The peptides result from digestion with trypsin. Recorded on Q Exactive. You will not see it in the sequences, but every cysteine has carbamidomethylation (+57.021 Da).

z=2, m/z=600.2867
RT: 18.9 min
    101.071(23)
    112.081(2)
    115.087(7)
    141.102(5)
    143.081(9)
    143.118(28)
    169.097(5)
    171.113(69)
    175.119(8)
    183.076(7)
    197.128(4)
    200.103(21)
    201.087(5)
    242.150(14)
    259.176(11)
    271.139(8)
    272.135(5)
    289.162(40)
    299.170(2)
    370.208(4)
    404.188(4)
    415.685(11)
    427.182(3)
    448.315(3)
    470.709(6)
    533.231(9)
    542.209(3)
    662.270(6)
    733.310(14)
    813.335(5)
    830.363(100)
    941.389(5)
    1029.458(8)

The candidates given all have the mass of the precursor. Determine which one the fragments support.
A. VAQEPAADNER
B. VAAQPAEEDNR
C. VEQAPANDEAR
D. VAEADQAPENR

Answer: B

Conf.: very strong
Peak labels: 175.119 y1; 289.162 y2; 404.188 y3; 533.231 y4; 662.270 y5; 733.310 y6; 830.363 y7; 415.685 y7++; 1029.458 y9; 171.113 b2; 242.150 b3; 370.208 b4; 272.135 y2-NH3; 813.335 y7-NH3; 941.389 y8-NH3; 470.709 y8-H2O++; 143.118 a2; 115.087 internal AA-CO; 141.102 internal PA-CO; 143.081 internal AA; 169.097 internal PA; 183.076 internal AE-H2O; 200.103 internal AQ; 201.087 internal AE; 271.139 internal AAQ; 427.182 internal PAEE; 542.209 internal PAEED; 101.071 Q immonium